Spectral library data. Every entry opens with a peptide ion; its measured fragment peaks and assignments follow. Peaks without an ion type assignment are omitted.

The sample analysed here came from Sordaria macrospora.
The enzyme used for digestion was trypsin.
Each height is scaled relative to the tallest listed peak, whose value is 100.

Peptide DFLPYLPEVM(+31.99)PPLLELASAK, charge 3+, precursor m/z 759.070
183.149 (3) = int. LP-CO, 199.107 (6) = int. PE-CO, 211.144 (3) = int. LP,
218.149 (2) = y2, 227.102 (15) = int. PE, 233.128 (17) = int. PY-CO,
235.107 (52) = a2, 261.123 (33) = int. PY, 263.103 (46) = b2,
305.182 (4) = y3, 308.197 (3) = int. PPL, 326.170 (9) = int. PEV,
374.207 (17) = int. LPY, 421.277 (2) = int. PPLL, 489.202 (22) = int. PEVM(+31.99),
489.304 (3) = y5, 550.323 (5) = int. PPLLE, 586.254 (1) = int. PEVM(+31.99)P,
600.300 (5) = int. PYLPE, 608.302 (1) = a5, 618.345 (7) = y6,
636.298 (6) = b5, 663.407 (3) = int. PPLLEL, 699.372 (6) = int. PYLPEV,
721.394 (2) = a6, 731.430 (15) = y7, 749.375 (4) = b6,
844.515 (5) = y8, 941.564 (29) = y9, 975.477 (1) = b8,
1020.606 (2) = y10-H2O, 1038.618 (100) = y10, 1201.643 (11) = y11,
1300.714 (10) = y12, 1526.812 (23) = y14
Confidence: 90%